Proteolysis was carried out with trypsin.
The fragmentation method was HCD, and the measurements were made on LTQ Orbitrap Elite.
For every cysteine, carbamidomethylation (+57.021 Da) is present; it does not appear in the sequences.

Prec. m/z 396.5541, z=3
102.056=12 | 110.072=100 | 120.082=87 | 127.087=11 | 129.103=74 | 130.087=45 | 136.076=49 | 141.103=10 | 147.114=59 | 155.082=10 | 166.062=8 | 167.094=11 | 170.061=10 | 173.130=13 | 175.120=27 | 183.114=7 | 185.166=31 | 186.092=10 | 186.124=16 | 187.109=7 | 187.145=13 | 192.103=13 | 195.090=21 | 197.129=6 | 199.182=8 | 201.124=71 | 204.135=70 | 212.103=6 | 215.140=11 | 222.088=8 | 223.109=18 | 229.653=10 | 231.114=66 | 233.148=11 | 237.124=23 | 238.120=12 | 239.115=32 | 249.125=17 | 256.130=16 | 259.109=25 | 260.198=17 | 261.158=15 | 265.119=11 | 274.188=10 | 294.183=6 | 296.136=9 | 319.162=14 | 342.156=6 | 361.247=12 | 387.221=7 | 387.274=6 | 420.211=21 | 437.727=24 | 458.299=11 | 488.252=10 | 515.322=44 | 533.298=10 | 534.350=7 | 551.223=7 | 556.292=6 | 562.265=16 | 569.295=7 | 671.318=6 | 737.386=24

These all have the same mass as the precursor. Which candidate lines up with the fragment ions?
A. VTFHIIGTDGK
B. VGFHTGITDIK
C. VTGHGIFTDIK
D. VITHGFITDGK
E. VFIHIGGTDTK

Choice D (VITHGFITDGK).

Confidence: high
Ions assigned: immonium H 110.072, immonium F 120.082, y1-H2O 129.103, y1-NH3 130.087, y1 147.114, a2 185.166, y2-H2O 186.124, y2-NH3 187.109, y2 204.135, internal THG 296.136, y3 319.162, internal HGF 342.156, y4 420.211, y8++ 437.727, y9++ 488.252, y5 533.298, y7 737.386